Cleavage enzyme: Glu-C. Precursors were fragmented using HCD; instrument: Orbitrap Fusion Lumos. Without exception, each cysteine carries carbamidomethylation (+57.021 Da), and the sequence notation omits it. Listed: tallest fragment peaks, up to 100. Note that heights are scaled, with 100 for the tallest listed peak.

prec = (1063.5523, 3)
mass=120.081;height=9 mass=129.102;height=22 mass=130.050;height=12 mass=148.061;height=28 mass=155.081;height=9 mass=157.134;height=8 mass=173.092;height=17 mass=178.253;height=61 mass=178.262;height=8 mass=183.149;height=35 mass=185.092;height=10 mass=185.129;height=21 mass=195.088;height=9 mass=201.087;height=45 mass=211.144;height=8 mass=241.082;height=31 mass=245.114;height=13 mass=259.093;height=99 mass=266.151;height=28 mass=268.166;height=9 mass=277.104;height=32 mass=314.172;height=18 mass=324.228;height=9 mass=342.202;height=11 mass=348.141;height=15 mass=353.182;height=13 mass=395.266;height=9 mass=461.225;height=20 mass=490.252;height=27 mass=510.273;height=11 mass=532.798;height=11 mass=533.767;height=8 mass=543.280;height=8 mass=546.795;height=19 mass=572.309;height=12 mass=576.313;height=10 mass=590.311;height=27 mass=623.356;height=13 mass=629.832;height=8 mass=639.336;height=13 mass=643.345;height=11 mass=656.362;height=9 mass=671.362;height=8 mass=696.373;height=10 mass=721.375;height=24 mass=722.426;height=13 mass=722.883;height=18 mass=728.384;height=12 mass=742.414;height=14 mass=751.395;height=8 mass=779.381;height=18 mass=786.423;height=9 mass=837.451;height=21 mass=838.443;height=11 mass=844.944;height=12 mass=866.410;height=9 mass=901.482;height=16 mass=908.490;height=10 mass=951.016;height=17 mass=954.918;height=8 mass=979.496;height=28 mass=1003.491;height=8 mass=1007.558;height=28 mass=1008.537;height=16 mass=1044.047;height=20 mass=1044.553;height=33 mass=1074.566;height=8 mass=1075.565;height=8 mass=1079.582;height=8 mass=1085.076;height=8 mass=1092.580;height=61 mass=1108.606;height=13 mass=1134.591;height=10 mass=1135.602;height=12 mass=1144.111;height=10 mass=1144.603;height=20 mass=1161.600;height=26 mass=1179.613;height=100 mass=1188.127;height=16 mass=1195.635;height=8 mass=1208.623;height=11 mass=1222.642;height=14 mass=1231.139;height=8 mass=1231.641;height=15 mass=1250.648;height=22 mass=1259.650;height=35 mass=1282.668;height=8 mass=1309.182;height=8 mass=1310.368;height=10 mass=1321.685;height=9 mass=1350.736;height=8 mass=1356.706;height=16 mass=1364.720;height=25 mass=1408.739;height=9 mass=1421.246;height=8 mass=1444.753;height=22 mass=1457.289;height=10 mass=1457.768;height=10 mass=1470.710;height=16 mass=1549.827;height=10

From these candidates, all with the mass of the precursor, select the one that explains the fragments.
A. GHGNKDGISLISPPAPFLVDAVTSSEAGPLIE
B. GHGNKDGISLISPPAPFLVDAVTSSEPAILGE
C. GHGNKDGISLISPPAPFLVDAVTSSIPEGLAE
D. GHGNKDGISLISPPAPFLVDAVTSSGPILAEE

The answer is D. The b and y ions that match come to 21 for A, 21 for B, 21 for C and 27 for D.

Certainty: 99%
Annotated peaks: 120.081 immonium F, 130.050 y1-H2O, 148.061 y1, 155.081 int. GP, 157.134 int. LA-CO, 173.092 int. AE-CO, 183.149 int. PI-CO, 185.092 int. SP, 185.129 int. LA, 195.088 b2, 201.087 int. AE, 211.144 int. PI, 259.093 y2-H2O, 266.151 int. PPA, 268.166 int. GPI, 277.104 y2, 314.172 int. LAE, 324.228 int. PIL, 348.141 y3, 353.182 int. SPPA, 395.266 int. PILA, 461.225 y4, 490.252 b10²⁺, 510.273 int. PPAPF, 546.795 b11²⁺, 572.309 int. PFLVD, 590.311 b12²⁺, 623.356 int. PPAPFL, 629.832 b13-H2O²⁺, 643.345 int. PFLVDA, 671.362 y6, 722.883 b15²⁺, 728.384 y7, 779.381 b8, 844.944 b17²⁺, 866.410 b9, 901.482 b18²⁺, 951.016 b19²⁺, 979.496 b10, 1003.491 y10, 1008.537 b20²⁺, 1044.047 b21²⁺, 1044.553 y31³⁺, 1074.566 b11-H2O, 1075.565 b11-NH3, 1085.076 b22-NH3²⁺, 1092.580 b11, 1135.602 b23-NH3²⁺, 1144.111 b23²⁺, 1144.603 b23²⁺ 13C, 1161.600 b12-H2O, 1179.613 b12, 1231.139 b25²⁺, 1231.641 b25²⁺ 13C, 1250.648 b26-H2O²⁺, 1259.650 b26²⁺, 1364.720 b28²⁺, 1444.753 b15